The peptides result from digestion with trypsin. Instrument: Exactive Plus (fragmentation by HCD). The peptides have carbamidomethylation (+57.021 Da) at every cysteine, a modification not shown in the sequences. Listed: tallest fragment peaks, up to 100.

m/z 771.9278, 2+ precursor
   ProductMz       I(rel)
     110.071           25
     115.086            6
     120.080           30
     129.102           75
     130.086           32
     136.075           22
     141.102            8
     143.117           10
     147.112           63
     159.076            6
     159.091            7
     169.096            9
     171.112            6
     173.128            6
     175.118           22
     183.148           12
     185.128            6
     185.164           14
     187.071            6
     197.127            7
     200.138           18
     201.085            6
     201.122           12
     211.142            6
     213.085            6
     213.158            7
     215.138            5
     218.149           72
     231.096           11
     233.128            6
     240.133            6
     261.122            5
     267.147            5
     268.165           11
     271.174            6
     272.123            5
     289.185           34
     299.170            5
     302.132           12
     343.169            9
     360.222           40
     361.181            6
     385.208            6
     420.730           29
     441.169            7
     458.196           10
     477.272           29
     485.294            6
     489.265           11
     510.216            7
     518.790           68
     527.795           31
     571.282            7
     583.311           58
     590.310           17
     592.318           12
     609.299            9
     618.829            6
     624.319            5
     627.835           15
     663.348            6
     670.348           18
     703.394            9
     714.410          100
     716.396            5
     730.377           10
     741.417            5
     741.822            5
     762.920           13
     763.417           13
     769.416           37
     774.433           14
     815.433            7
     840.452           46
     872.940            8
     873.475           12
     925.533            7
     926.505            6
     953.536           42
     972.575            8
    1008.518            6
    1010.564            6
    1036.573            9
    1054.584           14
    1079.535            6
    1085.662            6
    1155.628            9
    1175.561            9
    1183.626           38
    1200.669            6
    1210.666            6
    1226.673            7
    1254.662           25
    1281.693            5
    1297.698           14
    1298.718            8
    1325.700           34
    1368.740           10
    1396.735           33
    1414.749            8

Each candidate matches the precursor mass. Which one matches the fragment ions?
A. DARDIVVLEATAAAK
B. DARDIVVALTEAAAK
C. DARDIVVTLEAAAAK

The answer is B, DARDIVVALTEAAAK. A count of matched b and y ions gives 23 for A, 31 for B and 23 for C.

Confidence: confident, 99%
Peak labels: 129.102: y(1)-18, 130.086: y(1)-17, 143.117: internal VA-28, 147.112: y(1), 159.076: a(2), 171.112: internal VA, 185.128: internal AL, 185.164: internal IV-28, 187.071: b(2), 197.127: internal LT-18, 200.138: y(2)-18, 201.085: internal EA, 201.122: y(2)-17, 213.085: internal TE-18, 213.158: internal IV, 215.138: internal LT, 218.149: y(2), 231.096: internal TE, 271.174: y(3)-18, 272.123: internal EAA, 289.185: y(3), 302.132: internal TEA, 343.169: b(3), 360.222: y(4), 385.208: b(7)^2+, 420.730: b(8)^2+, 441.169: b(4)-17, 458.196: b(4), 477.272: b(9)^2+, 489.265: y(5), 518.790: b(10)-18^2+, 527.795: b(10)^2+, 571.282: b(5), 583.311: b(11)-18^2+, 590.310: y(6), 592.318: b(11)^2+, 618.829: b(12)-18^2+, 627.835: b(12)^2+, 663.348: b(13)^2+, 670.348: b(6), 703.394: y(7), 714.410: y(14)^2+, 741.417: a(7), 762.920: precursor-18^2+, 763.417: precursor-17^2+, 769.416: b(7), 774.433: y(8), 840.452: b(8), 953.536: b(9), 972.575: y(10), 1036.573: b(10)-18, 1054.584: b(10), 1155.628: a(11), 1183.626: b(11), 1200.669: y(12), 1226.673: a(12), 1254.662: b(12), 1297.698: a(13), 1325.700: b(13), 1368.740: a(14), 1396.735: b(14)